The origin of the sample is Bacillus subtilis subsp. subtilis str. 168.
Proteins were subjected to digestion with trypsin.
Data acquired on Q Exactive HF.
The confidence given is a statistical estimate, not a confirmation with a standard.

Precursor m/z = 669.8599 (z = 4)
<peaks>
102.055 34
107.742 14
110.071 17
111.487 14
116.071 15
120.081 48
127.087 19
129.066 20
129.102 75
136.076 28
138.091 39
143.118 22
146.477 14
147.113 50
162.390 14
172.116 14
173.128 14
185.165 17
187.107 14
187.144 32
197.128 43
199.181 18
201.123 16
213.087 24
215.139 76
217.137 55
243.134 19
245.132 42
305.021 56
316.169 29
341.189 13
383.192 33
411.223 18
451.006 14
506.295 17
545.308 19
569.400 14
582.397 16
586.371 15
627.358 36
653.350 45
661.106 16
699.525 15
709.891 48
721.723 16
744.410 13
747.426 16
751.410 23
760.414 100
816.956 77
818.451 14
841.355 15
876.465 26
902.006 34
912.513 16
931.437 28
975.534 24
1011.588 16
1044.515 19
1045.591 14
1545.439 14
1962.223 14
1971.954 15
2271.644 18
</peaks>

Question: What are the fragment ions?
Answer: y1 (147.113), y7 (747.426), y8 (876.465), y9 (975.534), y12^2 (653.350), y13^2 (709.891), y14^2 (760.414), y15^2 (816.956), y17^2 (902.006), b2 (245.132), b3 (316.169), b9 (931.437), b10 (1044.515), y1-H2O (129.102), y14-H2O^2 (751.410), a2 (217.137), Imm-E (102.055)

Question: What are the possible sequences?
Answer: MLAMLENAGLITLDSKVETVDATLK
Certainty: 99%

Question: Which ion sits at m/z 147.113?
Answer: m/z 147.113, ion y1, the last residue (K), charge 1+.

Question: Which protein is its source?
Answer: Methionine-binding lipoprotein MetQ (metQ, O32167), residues 145 to 169.